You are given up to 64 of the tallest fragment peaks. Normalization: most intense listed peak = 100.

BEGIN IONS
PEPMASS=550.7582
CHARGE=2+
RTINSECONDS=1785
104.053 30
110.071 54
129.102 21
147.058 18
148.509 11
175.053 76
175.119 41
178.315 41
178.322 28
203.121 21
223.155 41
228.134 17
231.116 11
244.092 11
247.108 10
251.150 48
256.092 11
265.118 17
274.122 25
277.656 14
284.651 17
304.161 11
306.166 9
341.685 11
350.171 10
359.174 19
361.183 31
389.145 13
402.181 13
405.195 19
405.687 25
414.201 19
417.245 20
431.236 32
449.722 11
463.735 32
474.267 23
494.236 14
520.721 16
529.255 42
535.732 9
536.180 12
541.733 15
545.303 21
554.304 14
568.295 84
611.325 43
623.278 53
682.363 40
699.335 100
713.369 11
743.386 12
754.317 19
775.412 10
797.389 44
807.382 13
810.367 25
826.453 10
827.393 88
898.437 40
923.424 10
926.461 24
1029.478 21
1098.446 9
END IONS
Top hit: [Carbamyl]-MVQMHANAR [probable]
Modified residues: carbamylation on the N-terminus
Calculated monoisotopic mass: 1099.5015 Da
Precursor error: +0.3 ppm
Cleavages seen: 6 of 8
Measured neutral mass: 1099.502 Da
Stretches of unproven order: A6-A8
Peak annotations: 104.053 imm(M) | 110.071 imm(H) | 147.058 a1 | 175.053 b1 | 175.119 y1 | 228.134 int. VQ | 274.122 b2 | 284.651 y5(2+) | 350.171 y6(2+) | 359.174 int. VQM | 402.181 b3 | 405.687 y7-NH3(2+) | 414.201 y7(2+) | 431.236 y4 | 463.735 y8(2+) | 568.295 y5 | 699.335 y6 | 810.367 y7-NH3 | 827.393 y7 | 926.461 y8

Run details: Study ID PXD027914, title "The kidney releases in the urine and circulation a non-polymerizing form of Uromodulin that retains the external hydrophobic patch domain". Conditions of this sample: organism: Homo sapiens; method: Orbitrap Fusion Lumos, trypsin digest, EThcD. Protein digestion was performed with trypsin. Fragmentation = HCD.